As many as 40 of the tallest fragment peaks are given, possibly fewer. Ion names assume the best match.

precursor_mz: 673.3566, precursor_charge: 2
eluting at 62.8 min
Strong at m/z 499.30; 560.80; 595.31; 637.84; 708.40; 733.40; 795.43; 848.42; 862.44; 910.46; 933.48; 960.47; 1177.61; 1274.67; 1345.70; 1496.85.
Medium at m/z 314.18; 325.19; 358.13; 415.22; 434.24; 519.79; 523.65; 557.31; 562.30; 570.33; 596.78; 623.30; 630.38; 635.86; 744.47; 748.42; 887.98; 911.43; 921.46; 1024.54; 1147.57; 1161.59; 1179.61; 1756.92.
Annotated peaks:
- y5, 595.31
- y6, 708.40
- y7, 795.43
- y8, 910.46
- y10^2, 560.80
- y11, 1177.61
- y12, 1274.67
- y12^2, 637.84
- y4-NH3, 415.22
- p, 1345.70
Call: APGPLDSLYGTVR
Reliability: 0.99
From protein: Prominin 2 (PROM2, E1BM92) | Position in protein: 56-68 | Species: Bos taurus | Measured neutral mass: 1344.699 Da | Stretches of unproven order: P4-L5, Y9-R13

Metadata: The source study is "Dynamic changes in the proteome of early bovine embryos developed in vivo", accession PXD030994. Biological source: Bos taurus. Enzyme used for proteolysis: trypsin. The mass spectrometer was timsTOF Pro.